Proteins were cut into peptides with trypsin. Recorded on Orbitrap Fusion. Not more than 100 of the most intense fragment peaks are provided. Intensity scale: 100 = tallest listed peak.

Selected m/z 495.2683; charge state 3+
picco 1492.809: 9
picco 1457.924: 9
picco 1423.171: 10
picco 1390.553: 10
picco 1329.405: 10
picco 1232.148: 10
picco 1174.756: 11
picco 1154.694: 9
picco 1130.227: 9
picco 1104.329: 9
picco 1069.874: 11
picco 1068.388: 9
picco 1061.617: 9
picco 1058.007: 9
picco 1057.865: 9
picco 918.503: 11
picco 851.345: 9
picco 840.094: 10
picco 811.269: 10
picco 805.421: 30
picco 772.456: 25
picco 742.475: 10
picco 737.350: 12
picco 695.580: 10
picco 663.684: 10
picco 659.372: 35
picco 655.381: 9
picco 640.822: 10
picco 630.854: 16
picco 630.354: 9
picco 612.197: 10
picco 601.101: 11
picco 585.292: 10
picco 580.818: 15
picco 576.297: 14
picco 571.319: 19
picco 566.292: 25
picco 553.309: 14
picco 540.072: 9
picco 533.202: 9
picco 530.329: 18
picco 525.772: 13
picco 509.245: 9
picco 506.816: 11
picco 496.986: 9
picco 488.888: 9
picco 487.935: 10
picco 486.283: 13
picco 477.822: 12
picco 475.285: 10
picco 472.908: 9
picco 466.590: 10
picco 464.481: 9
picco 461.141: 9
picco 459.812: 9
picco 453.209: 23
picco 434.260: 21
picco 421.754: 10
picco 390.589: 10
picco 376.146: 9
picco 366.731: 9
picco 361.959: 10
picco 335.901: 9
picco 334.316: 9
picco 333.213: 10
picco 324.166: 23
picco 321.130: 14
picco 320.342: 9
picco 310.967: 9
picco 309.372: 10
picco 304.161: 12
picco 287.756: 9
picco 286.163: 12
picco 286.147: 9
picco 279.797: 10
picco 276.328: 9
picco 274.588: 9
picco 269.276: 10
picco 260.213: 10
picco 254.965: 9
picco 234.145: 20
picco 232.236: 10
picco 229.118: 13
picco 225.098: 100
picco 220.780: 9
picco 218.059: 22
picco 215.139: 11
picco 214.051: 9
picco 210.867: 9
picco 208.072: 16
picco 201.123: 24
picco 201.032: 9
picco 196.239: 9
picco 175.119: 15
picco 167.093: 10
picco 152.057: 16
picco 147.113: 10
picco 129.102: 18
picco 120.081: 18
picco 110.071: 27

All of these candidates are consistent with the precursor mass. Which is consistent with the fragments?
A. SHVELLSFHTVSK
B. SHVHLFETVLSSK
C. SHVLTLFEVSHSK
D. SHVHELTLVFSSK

A

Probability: 99%
Matched peaks:
110.07  H immonium
120.08  F immonium
129.10  y1-18
147.11  y1
225.10  b2
234.15  y2
286.16  y5(2+)
324.17  b3
333.21  y3
434.26  y4
453.21  b4
525.77  b9(2+)
553.31  y5-18
566.29  b5
571.32  y5
576.30  b10(2+)
580.82  y10(2+)
630.35  y11(2+)
805.42  y7
918.50  y8